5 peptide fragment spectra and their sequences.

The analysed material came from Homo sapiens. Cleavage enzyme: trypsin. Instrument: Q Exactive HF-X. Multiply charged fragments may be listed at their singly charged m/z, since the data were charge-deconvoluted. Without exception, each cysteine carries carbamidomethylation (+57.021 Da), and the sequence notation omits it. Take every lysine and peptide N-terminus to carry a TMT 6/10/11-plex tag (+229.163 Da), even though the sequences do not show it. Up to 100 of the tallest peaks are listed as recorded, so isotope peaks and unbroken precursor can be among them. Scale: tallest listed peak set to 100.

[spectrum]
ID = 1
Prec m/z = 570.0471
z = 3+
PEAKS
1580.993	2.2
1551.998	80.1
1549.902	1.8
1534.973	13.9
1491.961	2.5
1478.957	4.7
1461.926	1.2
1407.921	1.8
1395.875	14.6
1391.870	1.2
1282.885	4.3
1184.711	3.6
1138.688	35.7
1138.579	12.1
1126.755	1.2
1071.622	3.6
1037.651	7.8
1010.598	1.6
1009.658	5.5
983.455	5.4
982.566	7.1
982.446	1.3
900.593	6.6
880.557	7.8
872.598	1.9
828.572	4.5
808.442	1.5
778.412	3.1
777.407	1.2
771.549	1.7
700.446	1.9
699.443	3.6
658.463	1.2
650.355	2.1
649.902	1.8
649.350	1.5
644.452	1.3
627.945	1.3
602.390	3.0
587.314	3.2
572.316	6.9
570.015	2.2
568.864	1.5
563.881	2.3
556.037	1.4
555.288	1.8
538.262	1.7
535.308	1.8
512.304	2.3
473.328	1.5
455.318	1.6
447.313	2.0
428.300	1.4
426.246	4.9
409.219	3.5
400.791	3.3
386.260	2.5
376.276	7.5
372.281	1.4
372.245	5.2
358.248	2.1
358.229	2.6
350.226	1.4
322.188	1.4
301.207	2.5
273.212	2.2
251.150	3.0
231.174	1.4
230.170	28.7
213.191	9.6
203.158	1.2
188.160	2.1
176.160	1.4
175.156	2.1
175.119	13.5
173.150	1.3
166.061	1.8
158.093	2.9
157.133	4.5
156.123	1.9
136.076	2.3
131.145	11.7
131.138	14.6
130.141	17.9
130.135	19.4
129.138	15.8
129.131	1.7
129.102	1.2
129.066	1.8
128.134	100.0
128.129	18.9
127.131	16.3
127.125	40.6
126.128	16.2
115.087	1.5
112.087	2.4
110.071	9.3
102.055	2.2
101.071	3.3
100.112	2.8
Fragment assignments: 175.119: y_1 +R, 426.246: y_4 +PGP, 880.557: y_6 +PK, 1407.921: y_9 +GKI, 301.207: b_1 +A, 358.229: b_2 +G, 358.248: b_3++ +K, 828.572: b_4 +I, 1282.885: b_6 +PK, 158.093: y_1-NH3, 409.219: y_4-NH3, 273.212: a_1, 112.087: Imm-R-NH3, 230.170: tag ion, 126.128: reporter ion, 127.125: reporter ion, 127.131: reporter ion, 128.129: reporter ion, 128.134: reporter ion, 129.131: reporter ion, 129.138: reporter ion, 130.135: reporter ion, 130.141: reporter ion, 131.138: reporter ion, 131.145: reporter ion, 231.174: tag ion 13C
Sequences that fit:
1) AGKIPKPGPR, probable, 90%
Formula: C70[13C]12H141N18[15N]3O17; Protein: NADH dehydrogenase [ubiquinone] flavoprotein 2, mitochondrial (NDUFV2, P19404); Order taken from the database: P5-K6, P7-P9

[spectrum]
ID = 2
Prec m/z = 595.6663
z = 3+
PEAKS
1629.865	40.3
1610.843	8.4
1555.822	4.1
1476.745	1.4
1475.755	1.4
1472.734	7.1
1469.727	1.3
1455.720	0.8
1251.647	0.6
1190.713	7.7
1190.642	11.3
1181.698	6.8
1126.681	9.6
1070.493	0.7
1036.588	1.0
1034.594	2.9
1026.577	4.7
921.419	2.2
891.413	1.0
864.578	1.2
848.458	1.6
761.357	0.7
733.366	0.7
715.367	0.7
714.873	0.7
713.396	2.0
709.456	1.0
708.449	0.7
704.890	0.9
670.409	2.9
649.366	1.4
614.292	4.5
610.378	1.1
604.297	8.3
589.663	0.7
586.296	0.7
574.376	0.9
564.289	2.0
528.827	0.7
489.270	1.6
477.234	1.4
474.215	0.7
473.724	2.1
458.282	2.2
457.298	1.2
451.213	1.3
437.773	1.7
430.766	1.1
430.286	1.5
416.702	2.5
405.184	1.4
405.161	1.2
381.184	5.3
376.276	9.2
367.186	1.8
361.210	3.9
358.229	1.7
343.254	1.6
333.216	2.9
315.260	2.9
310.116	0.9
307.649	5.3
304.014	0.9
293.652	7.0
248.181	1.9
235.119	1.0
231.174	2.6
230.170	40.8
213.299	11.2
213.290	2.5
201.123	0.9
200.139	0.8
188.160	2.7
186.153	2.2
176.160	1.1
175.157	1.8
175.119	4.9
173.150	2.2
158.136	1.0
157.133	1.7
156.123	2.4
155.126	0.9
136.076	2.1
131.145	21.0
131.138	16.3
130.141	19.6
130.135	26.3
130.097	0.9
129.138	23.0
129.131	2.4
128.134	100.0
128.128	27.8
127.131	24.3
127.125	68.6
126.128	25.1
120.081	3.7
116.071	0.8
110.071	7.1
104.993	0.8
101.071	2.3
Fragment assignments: 376.276: y_1 +K, 864.578: y_3 +MK, 1181.698: y_6 +TSE, 361.210: b_1 +M, 489.270: b_2 +Q, 604.297: b_3 +D, 921.419: b_6 +TSE, 333.216: a_1, 589.663: parent-H2O+++, 101.071: Imm-Q, 230.170: tag ion, 126.128: reporter ion, 127.125: reporter ion, 127.131: reporter ion, 128.128: reporter ion, 128.134: reporter ion, 129.131: reporter ion, 129.138: reporter ion, 130.135: reporter ion, 130.141: reporter ion, 131.138: reporter ion, 131.145: reporter ion, 231.174: tag ion 13C
Sequences that fit:
1) MQDTSEMKK, probable, 90%
Formula: C67[13C]12H136N15[15N]3O23S2; Protein: Utrophin (UTRN, P46939); Order taken from the database: T4-E6, M7-K8

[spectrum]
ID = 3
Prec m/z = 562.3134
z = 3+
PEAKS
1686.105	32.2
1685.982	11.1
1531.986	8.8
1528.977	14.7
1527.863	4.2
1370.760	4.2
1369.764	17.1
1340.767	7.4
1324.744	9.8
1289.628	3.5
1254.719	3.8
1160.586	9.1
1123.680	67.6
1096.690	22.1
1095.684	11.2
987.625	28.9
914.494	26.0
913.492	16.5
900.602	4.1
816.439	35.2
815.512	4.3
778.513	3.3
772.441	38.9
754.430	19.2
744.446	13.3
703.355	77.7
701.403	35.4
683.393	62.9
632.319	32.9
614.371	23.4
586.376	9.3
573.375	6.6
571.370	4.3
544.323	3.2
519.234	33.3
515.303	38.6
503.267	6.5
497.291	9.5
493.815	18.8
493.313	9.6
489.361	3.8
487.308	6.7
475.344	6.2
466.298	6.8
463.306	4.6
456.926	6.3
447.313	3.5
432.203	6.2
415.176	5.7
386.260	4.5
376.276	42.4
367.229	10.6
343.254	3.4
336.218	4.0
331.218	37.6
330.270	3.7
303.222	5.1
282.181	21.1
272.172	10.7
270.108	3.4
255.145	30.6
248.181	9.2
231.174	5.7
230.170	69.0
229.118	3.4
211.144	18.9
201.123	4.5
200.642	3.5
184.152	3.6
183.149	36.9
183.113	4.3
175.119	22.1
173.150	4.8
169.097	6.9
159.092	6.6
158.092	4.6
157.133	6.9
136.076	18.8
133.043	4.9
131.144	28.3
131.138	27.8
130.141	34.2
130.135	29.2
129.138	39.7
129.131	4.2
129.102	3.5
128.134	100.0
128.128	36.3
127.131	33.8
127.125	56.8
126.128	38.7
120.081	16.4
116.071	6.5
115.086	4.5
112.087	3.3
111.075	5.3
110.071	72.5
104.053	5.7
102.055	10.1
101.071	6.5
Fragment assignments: 175.119: y_1 +R, 272.172: y_2 +P, 432.203: y_3 +C, 519.234: y_4 +S, 632.319: y_5 +L, 703.355: y_6 +A, 816.439: y_7 +L, 913.492: y_8 +P, 331.218: b_1 +T, 515.303: b_3 +PS, 614.371: b_4 +V, 701.403: b_5 +S, 772.441: b_6 +A, 158.092: y_1-NH3, 255.145: y_2-NH3, 415.176: y_3-NH3, 497.291: b_3-H2O, 683.393: b_5-H2O, 754.430: b_6-H2O, 303.222: a_1, 487.308: a_3, 586.376: a_4, 744.446: a_6, 282.181: internal APL, 112.087: Imm-R-NH3, 133.043: Imm-C(cam), 230.170: tag ion, 126.128: reporter ion, 127.125: reporter ion, 127.131: reporter ion, 128.128: reporter ion, 128.134: reporter ion, 129.131: reporter ion, 129.138: reporter ion, 130.135: reporter ion, 130.141: reporter ion, 131.138: reporter ion, 131.144: reporter ion, 231.174: tag ion 13C
Sequences that fit:
1) TPSVSAPLALSCPR, confident, 99%
Formula: C70[13C]4H126N19[15N]O22S; Protein: LIM domain-containing protein 1 (LIMD1, Q9UGP4); Order taken from the database: P2-S3

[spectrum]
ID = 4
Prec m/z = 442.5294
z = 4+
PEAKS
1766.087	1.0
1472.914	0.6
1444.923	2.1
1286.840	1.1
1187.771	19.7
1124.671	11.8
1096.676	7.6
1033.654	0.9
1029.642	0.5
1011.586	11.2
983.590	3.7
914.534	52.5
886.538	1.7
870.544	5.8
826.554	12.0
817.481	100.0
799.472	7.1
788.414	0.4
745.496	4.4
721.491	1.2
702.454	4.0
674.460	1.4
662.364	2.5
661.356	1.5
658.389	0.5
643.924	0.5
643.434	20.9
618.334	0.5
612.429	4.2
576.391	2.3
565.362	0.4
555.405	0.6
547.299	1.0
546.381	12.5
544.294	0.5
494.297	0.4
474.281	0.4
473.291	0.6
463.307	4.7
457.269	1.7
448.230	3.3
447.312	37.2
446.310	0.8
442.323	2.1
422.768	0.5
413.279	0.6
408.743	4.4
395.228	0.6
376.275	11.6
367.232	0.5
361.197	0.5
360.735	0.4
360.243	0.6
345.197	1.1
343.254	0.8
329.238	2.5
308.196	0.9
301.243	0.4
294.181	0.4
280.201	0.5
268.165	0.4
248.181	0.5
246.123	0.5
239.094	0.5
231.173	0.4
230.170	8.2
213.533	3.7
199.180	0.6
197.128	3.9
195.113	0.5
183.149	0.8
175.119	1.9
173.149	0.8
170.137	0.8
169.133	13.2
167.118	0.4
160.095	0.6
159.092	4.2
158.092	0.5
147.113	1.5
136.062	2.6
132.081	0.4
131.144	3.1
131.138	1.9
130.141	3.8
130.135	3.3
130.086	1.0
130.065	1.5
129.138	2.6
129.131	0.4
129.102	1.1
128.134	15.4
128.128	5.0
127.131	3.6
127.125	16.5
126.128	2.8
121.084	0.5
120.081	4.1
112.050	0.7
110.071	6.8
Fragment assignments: 376.275: y_1 +K, 447.312: y_2 +A, 546.381: y_3 +V, 643.434: y_4 +P, 345.197: b_1 +D, 702.454: b_2 +K, 817.481: b_3 +D, 914.534: b_4 +P, 1011.586: b_5 +P, 1124.671: b_6 +I, 799.472: b_3-H2O, 674.460: a_2, 886.538: a_4, 983.590: a_5, 1096.676: a_6, 167.118: internal PP-CO, 169.133: internal PV-CO, 195.113: internal PP, 197.128: internal PV, 268.165: internal PVA, 308.196: internal PPI, 473.291: internal KD, 230.170: tag ion, 126.128: reporter ion, 127.125: reporter ion, 127.131: reporter ion, 128.128: reporter ion, 128.134: reporter ion, 129.131: reporter ion, 129.138: reporter ion, 130.135: reporter ion, 130.141: reporter ion, 131.138: reporter ion, 131.144: reporter ion, 170.137: internal PV-CO 13C, 231.173: tag ion 13C
Sequences that fit:
1) DKDPPIPVAK, confident, 99%
Formula: C73[13C]12H142N15[15N]3O21; Protein: Protein disulfide-isomerase A4 (PDIA4, P13667); Order taken from the database: none

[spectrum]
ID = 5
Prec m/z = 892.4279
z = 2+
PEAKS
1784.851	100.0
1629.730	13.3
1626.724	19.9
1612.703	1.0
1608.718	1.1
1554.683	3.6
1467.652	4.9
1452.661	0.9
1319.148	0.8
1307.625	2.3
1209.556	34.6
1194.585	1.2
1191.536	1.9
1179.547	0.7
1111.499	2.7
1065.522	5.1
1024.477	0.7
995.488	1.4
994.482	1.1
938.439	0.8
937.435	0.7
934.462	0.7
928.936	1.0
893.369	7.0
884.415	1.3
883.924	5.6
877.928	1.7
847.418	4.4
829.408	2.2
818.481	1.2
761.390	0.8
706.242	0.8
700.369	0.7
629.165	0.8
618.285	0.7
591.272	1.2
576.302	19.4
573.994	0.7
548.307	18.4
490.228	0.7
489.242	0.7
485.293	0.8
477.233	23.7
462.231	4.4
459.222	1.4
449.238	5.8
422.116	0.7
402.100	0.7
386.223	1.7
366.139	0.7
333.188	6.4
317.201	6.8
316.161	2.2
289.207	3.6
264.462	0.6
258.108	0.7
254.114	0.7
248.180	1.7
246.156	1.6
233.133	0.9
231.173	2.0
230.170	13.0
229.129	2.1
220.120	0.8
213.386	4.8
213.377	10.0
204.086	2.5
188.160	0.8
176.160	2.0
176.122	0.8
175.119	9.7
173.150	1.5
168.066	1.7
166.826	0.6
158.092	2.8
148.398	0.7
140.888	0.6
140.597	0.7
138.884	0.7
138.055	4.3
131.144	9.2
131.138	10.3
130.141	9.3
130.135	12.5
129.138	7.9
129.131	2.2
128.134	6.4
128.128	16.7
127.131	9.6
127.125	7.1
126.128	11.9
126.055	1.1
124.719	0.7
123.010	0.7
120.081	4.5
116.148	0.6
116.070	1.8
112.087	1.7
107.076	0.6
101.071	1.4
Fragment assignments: 175.119: y_1 +R, 246.156: y_2 +A, 333.188: y_3 +S, 462.231: y_4 +E, 591.272: y_5 +E, 937.435: y_8 +FAQ, 1024.477: y_9 +S, 1111.499: y_10 +S, 1307.625: y_12 +VP, 1467.652: y_13 +C, 317.201: b_1 +S, 477.233: b_2 +C, 576.302: b_3 +V, 847.418: b_6 +PSS, 994.482: b_7 +F, 1065.522: b_8 +A, 158.092: y_1-NH3, 229.129: y_2-NH3, 316.161: y_3-NH3, 1191.536: y_11-NH3, 459.222: b_2-H2O, 829.408: b_6-H2O, 289.207: a_1, 449.238: a_2, 548.307: a_3, 490.228: internal PSSFA, 618.285: internal PSSFAQ, 101.071: Imm-Q, 112.087: Imm-R-NH3, 120.081: Imm-F, 230.170: tag ion, 126.128: reporter ion, 127.125: reporter ion, 127.131: reporter ion, 128.128: reporter ion, 128.134: reporter ion, 129.131: reporter ion, 129.138: reporter ion, 130.135: reporter ion, 130.141: reporter ion, 131.138: reporter ion, 131.144: reporter ion, 176.122: y_1 13C, 231.173: tag ion 13C, 938.439: y_8 13C
Sequences that fit:
1) SCVPSSFAQEESAR, confident, 99%
Formula: C71[13C]4H119N20[15N]O27S; Protein: Protein FAM83B (FAM83B, Q5T0W9); Order taken from the database: none